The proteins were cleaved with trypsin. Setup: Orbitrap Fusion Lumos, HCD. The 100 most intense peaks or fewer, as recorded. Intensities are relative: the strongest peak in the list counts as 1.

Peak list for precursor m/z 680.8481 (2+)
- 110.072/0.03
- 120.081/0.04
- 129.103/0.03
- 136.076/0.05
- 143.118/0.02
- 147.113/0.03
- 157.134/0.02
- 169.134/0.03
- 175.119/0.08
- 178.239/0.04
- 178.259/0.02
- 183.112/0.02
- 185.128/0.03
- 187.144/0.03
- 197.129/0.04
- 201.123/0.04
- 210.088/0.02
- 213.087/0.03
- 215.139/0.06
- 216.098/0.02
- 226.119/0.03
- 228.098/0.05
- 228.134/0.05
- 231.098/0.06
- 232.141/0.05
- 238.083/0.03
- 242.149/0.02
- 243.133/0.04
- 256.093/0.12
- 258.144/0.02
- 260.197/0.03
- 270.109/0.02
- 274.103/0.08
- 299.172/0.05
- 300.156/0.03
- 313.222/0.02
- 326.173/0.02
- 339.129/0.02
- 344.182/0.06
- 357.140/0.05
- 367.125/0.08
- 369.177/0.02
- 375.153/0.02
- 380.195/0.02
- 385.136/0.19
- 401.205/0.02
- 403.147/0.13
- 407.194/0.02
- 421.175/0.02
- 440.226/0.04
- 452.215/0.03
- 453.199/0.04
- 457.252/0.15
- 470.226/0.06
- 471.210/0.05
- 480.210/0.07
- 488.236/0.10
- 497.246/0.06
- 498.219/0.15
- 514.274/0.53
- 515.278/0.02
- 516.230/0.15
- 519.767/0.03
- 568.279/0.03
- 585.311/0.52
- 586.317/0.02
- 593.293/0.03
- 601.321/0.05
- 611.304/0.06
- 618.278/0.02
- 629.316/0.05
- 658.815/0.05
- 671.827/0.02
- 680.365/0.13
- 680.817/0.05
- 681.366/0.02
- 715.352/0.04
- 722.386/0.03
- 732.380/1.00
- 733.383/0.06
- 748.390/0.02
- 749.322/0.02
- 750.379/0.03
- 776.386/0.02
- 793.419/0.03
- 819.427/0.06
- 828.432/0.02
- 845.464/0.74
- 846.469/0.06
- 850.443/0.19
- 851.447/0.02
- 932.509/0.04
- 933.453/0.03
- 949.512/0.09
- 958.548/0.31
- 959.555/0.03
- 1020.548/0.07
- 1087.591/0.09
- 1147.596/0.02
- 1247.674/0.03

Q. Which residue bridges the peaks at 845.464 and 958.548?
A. The distance between the peaks is 113.084, which fits the residue mass of leucine or isoleucine (L/I), 113.084.

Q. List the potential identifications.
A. N(+0.98)GTELLFAGPQGR
Probability: 99%

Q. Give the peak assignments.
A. 175.119 -> y1, 232.141 -> y2, 457.252 -> y4, 514.274 -> y5, 585.311 -> y6, 732.380 -> y7, 845.464 -> y8, 958.548 -> y9, 1087.591 -> y10, 274.103 -> b3, 403.147 -> b4, 516.230 -> b5, 629.316 -> b6, 776.386 -> b7, 440.226 -> y4-NH3, 497.246 -> y5-NH3, 568.279 -> y6-NH3, 715.352 -> y7-NH3, 828.432 -> y8-NH3, 256.093 -> b3-H2O, 385.136 -> b4-H2O, 498.219 -> b5-H2O, 611.304 -> b6-H2O, 375.153 -> a4, 488.236 -> a5, 601.321 -> a6, 748.390 -> a7, 213.087 -> int(TE-H2O), 215.139 -> int(EL-CO), 226.119 -> int(PQ), 231.098 -> int(TE), 243.133 -> int(EL), 326.173 -> int(TEL-H2O), 344.182 -> int(TEL), 401.205 -> int(GTEL), 120.081 -> immonium F, 515.278 -> y5 13C, 586.317 -> y6 13C, 733.383 -> y7 13C, 846.469 -> y8 13C, 959.555 -> y9 13C